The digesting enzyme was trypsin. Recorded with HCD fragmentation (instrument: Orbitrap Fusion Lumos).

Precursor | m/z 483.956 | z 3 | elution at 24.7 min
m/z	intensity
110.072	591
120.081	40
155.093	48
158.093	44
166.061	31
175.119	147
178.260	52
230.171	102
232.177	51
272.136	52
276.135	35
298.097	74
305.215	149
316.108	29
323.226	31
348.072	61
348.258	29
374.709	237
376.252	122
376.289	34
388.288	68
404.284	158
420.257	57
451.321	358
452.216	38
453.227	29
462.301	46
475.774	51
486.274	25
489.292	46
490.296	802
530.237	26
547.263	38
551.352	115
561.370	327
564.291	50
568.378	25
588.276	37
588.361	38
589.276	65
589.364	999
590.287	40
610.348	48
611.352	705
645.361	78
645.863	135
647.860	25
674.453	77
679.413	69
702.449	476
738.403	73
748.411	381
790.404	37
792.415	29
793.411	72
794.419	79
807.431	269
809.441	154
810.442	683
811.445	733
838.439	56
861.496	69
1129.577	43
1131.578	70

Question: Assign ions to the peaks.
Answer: 451.321 is y1 | 611.352 is y2 | 748.411 is y3 | 374.709 is y3^2 | 861.496 is y4 | 376.252 is b1 | 490.296 is b2 | 589.364 is b3 | 702.449 is b4 | 420.257 is b5^2 | 348.258 is a1 | 462.301 is a2 | 561.370 is a3 | 674.453 is a4 | 298.097 is int. HC[Carbamidomethyl] | 110.072 is immonium H | 305.215 is intact tag

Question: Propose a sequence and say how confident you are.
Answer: [TMTpro]-ANVIHC[Carbamidomethyl]K[TMTpro], probability 99%

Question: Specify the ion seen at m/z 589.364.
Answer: What appears at m/z 589.364 is b3, namely the first 3 residues (ANV), charge 1+.

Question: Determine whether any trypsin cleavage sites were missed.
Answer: No, none.

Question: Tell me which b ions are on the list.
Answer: b1, b2, b3, b4 and b5.

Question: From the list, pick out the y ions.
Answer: y1, y2, y3 and y4.